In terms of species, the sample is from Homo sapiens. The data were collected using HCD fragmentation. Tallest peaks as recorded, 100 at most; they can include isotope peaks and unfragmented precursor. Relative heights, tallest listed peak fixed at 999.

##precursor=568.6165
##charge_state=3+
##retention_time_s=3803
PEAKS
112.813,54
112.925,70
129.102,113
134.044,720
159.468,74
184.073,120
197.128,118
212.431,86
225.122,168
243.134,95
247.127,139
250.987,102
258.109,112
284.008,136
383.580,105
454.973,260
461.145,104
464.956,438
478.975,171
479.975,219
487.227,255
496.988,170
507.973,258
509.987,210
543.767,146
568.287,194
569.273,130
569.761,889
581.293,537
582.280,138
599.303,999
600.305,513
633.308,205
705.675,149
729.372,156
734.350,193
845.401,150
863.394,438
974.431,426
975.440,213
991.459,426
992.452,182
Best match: ELENIIQETEKELD at M+1, very likely
Modified residues: none
Molecular formula: C72H119N17O30
Calculated monoisotopic mass: 1701.8309 Da
From protein: Protein OS-9 (OS9, Q13438)
Protein positions: 463-476
Taxon: Homo sapiens
Neutral mass: 1702.828 Da (M+1 peak)
Ions assigned: 599.303 is b5; 134.044 is y1; 581.293 is b5-18; 600.305 is b5 M+1; 863.394 is y7; 991.459 is y8; 974.431 is y8-17; 487.227 is y8-18(2+); 975.440 is y8-17 M+1; 633.308 is y5; 568.287 is precursor(3+); 734.350 is y6; 225.122 is b2-18; 845.401 is y7-18; 543.767 is y9-18(2+); 247.127 is y2; 582.280 is b5-17; 258.109 is int QE; 243.134 is b2